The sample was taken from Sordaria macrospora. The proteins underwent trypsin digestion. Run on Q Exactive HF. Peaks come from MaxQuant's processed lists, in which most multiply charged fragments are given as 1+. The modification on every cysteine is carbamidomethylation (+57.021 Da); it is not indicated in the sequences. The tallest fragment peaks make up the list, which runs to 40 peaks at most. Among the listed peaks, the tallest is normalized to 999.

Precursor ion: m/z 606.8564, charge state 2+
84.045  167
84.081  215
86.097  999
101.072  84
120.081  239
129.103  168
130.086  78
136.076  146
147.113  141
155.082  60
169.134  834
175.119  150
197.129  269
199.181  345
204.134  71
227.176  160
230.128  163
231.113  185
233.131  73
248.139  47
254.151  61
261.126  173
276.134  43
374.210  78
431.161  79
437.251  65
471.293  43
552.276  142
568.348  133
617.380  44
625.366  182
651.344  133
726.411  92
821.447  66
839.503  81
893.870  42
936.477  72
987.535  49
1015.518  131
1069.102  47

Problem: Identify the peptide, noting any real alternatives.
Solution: ILM[Oxidation]LTGPPGLGK
ID confidence: 99%
Also possible: none close

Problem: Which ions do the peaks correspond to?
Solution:
86.097 L/I immonium
199.181 a2
84.081 K-NH3 immonium
625.366 y7
129.103 y1-H2O
227.176 b2
147.113 y1
568.348 y6
726.411 y8
839.503 y9
130.086 y1-NH3
374.210 b3
204.134 y2
821.447 b8-H2O
471.293 y5